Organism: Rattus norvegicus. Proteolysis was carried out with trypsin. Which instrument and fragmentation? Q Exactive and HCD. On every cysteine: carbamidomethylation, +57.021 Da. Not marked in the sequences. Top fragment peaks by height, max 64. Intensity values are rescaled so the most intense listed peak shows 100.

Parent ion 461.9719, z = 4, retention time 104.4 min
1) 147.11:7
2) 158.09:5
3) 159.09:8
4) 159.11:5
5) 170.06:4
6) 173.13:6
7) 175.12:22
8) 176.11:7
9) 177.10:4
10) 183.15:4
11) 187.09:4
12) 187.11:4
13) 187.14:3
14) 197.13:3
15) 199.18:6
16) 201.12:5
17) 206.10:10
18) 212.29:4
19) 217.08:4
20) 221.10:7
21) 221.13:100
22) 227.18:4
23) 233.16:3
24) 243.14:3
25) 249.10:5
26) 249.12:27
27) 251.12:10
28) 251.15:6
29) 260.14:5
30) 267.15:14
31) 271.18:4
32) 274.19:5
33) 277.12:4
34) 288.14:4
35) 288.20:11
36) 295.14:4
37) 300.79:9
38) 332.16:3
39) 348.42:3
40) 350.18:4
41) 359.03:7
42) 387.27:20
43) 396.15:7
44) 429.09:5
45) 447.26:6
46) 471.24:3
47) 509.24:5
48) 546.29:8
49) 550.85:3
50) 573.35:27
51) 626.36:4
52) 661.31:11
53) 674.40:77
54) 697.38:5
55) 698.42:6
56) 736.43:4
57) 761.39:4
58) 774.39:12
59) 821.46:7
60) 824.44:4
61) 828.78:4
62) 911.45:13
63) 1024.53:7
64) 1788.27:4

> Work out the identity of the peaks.
158.09 y1-NH3, 175.12 y1, 251.12 a2, 271.18 y2-NH3, 288.20 y2, 546.29 y4, 661.31 y5, 774.39 y6, 911.45 y7, 1024.53 y8

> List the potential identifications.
{"MFFEEHLHLDEEIR": "confident, 99%"}

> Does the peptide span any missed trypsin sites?
No site was missed.

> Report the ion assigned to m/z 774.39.
m/z 774.39 is due to y6, that is, the last 6 residues (LDEEIR), charge 1+.

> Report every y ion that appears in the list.
y1, y2, y4, y5, y6, y7 and y8.

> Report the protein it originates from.
Acireductone dioxygenase (Adi1, Q562C9), residues 83 to 96.